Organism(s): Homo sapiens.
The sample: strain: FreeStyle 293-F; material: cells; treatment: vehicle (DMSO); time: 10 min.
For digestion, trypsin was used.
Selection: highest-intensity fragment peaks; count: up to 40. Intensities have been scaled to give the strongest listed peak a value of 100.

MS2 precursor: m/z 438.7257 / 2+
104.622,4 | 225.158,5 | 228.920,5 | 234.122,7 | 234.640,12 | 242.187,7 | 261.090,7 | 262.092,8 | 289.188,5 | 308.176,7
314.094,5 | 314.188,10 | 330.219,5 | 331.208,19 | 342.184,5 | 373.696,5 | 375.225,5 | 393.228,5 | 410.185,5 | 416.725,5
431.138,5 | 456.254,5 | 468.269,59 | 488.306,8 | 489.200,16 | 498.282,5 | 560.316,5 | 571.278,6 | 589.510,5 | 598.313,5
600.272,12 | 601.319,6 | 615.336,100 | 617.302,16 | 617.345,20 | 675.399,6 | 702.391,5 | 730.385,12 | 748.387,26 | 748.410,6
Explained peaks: y3 +GVR at 331.208, y4 +H at 468.269, y4++ at 234.640, y5 +F at 615.336, y5++ at 308.176, y3-NH3 at 314.188, y5-NH3 at 598.313, a2 at 234.122
Plausible peptides:
#1 [Carbamidomethyl]-GFFHGVR - 0.30
Observed mass: 875.437 Da